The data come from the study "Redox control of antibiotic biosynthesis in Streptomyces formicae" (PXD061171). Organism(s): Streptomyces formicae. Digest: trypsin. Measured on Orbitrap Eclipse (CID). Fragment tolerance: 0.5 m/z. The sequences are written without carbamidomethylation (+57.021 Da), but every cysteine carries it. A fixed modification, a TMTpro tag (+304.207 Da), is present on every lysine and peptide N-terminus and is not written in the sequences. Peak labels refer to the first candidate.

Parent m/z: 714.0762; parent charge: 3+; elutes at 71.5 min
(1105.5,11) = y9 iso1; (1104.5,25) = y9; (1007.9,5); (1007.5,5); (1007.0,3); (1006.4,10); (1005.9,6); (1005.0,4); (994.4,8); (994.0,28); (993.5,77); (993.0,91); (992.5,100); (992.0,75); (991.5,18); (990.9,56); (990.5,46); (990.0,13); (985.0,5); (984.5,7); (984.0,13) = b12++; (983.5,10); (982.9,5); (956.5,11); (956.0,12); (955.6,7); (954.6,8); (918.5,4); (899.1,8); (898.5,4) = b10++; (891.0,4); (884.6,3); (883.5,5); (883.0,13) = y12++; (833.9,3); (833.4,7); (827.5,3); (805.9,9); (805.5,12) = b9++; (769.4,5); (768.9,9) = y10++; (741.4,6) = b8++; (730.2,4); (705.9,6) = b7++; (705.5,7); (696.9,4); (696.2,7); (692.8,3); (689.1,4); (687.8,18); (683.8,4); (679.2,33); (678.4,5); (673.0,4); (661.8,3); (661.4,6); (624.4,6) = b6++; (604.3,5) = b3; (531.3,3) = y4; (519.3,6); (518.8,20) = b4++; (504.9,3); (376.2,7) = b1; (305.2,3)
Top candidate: AVEKPNYAQWLGR
Chance of being right: 0.99
Modifications: only the fixed ones; Chemical formula: C86[13C]14H156N22[15N]4O25; Calculated monoisotopic mass: 2139.2086 Da; Share of listed intensity explained: 15%; Protein's organism: Streptomyces formicae